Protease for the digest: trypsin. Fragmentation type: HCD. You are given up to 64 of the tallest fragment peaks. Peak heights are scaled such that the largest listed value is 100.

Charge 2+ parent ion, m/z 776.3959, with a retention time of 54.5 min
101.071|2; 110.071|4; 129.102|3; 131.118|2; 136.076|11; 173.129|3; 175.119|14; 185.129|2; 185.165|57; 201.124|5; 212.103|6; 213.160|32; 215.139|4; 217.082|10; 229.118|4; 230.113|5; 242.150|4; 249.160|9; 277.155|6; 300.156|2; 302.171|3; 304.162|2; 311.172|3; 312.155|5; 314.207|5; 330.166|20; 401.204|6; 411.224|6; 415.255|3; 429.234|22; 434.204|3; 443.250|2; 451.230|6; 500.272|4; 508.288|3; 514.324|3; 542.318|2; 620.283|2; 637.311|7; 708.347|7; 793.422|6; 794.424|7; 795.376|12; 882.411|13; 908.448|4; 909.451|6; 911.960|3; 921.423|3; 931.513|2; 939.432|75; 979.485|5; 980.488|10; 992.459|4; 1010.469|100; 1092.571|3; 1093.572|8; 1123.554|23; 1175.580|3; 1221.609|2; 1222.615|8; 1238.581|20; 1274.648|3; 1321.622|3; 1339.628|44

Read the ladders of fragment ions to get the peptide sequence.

For the precursor at m/z 776.3959 in charge state 2+, the neutral mass is 1550.777 Da.

y series | from C-terminus | start H2O + H+ (19.018):
y1 175.119: +156.101 = R
y2 304.162: +129.043 = E
y3 451.230: +147.068 = F
y4 637.311: +186.081 = W
y5 708.347: +71.036 = A
y6 795.376: +87.029 = S
y7 882.411: +87.035 = S
y8 939.432: +57.021 = G
y9 1010.469: +71.037 = A
y10 1123.554: +113.085 = L/I
y11 1238.581: +115.027 = D
y12 1339.628: +101.047 = T
Whole peptide (MH+) minus the last y ion: 212.16 = maybe L/I + V; order not shown

b series, reading in from the N-terminus, initial value a proton (1.007):
b2 213.160: +212.153 = maybe L/I + V; order not shown
b3 314.207: +101.047 = T
b4 429.234: +115.027 = D
b5 542.318: +113.084 = L/I

From these steps alone: {212.153}TDLAGSSAWFER. L = Leu or Ile.

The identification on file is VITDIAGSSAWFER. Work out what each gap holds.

Gap 212.153 -> VI (212.152)
Total: 1550.773 Da calculated, 1550.777 Da from the precursor.

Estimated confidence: very high
What each peak is: 175.119 y1, 185.129 int. IA, 185.165 a2, 201.124 int. DI-CO, 213.160 b2, 215.139 int. IT, 217.082 int. TD, 229.118 int. DI, 242.150 int. IAG, 300.156 int. DIA, 304.162 y2, 312.155 int. ITD-H2O, 314.207 b3, 330.166 int. ITD, 401.204 int. TDIA, 411.224 b4-H2O, 429.234 b4, 434.204 y3-NH3, 443.250 int. ITDI, 451.230 y3, 514.324 a5, 542.318 b5, 620.283 y4-NH3, 637.311 y4, 708.347 y5, 795.376 y6, 882.411 y7, 921.423 y8-H2O, 939.432 y8, 992.459 y9-H2O, 1010.469 y9, 1123.554 y10, 1238.581 y11, 1321.622 y12-H2O, 1339.628 y12
Likely co-fragmented peptide: GATVELADGVEGYLR/2 at m/z 775.40, with 230.113 b3, 508.288 y4, 793.422 y7, 908.448 y8, 979.485 y9, 1092.571 y10, 1221.609 y11